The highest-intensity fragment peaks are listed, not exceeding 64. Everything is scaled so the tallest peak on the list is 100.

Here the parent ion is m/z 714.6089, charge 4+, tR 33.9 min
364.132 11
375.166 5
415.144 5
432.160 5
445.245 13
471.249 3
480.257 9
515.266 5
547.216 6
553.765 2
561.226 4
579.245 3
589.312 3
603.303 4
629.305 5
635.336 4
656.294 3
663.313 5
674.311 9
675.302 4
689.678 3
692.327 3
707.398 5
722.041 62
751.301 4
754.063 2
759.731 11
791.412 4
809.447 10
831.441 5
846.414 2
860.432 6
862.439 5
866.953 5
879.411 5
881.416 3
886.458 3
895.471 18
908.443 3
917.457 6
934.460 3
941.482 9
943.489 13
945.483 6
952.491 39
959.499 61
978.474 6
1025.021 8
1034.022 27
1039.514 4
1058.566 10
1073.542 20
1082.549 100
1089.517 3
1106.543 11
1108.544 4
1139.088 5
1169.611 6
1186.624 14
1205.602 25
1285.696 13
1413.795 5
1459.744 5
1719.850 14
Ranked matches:
* TNTDFLPYNGDGFKVQVPAKW(diox)NPSK, probable
Formula: C130H191N33O40
Calculated mass: 2854.3926 Da
Precursor mass error: +4.9 ppm
Cleavages seen: 16 of 24
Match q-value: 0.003
Protein: Oxygen-evolving enhancer protein 2-1, chloroplastic (PSBP1, Q42029)
Position in protein: 91-115
Order not shown by the fragments: T1-F5, G12-F13, N22-K25
Marked peaks: 375.166 is int. PYN, 415.144 is b4-17, 445.245 is y4, 471.249 is y8-18(2+), 480.257 is y8(2+), 515.266 is int. PAKW(diox), 547.216 is int. PYNGD, 561.226 is b5-18, 579.245 is b5, 629.305 is int. PAKW(diox)N, 635.336 is y17(3+), 663.313 is y5, 674.311 is b6-18, 675.302 is b6-17, 689.678 is y18(3+), 692.327 is b6, 707.398 is y12(2+), 722.041 is y19(3+), 759.731 is y20(3+), 791.412 is y6, 809.447 is y14(2+), 862.439 is y7, 866.953 is y15(2+), 886.458 is y16-18(2+), 895.471 is y16(2+), 941.482 is y8-18, 943.489 is y17-18(2+), 952.491 is y17(2+), 959.499 is y8, 1025.021 is y18-18(2+), 1034.022 is y18(2+), 1058.566 is y9, 1073.542 is y19-18(2+), 1082.549 is y19(2+), 1139.088 is y20(2+), 1169.611 is y10-17, 1186.624 is y10, 1285.696 is y11, 1413.795 is y12

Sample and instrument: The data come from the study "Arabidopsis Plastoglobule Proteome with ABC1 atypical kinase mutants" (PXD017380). The material is from Arabidopsis thaliana. Sample details: strain: Col-0; time: 2.5 weeks growth; medium: soil, 16 hour photoperiod. The digest was prepared with trypsin. Measured on Q Exactive.